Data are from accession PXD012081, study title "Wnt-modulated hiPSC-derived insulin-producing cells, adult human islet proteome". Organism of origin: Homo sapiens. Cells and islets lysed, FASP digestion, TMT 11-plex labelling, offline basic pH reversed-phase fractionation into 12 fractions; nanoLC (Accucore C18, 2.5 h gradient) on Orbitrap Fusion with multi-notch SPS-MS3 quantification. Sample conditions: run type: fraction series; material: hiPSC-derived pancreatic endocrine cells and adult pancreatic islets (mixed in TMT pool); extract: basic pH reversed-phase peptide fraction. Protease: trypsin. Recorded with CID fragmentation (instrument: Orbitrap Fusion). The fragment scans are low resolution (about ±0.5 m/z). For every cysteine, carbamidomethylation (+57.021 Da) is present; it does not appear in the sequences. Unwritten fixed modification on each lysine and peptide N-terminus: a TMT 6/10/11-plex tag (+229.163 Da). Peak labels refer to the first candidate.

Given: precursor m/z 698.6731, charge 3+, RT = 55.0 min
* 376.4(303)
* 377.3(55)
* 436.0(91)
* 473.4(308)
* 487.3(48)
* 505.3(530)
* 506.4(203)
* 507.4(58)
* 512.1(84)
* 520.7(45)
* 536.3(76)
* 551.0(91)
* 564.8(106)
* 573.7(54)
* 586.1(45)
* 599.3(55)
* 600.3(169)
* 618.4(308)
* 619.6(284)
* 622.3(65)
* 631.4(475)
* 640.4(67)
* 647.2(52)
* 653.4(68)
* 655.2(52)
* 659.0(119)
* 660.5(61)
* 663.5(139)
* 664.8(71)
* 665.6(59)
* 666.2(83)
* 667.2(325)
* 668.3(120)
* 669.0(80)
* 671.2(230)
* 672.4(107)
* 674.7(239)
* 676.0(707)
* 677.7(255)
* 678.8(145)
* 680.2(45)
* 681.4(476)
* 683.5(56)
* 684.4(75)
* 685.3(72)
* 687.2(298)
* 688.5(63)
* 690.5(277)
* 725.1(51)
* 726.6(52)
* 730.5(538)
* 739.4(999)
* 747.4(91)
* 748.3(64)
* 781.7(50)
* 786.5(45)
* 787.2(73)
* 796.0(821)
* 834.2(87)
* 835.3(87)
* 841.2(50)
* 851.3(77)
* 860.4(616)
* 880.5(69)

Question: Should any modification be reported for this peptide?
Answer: No reportable modification.

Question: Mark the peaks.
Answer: 376.4 [y1 +K], 505.3 [y2 +E], 618.4 [y3 +L], 747.4 [y4 +E], 640.4 [b3 +SHW], 436.0 [b5++ +DD], 674.7 [b10++], 487.3 [y2-H2O], 377.3 [y1 M+1], 506.4 [y2 M+1]

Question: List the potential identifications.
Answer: SHWDDSTSDSELEK, probability 0.99

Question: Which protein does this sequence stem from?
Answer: Microtubule-associated protein 1A (MAP1A, P78559), residues 2099 to 2112.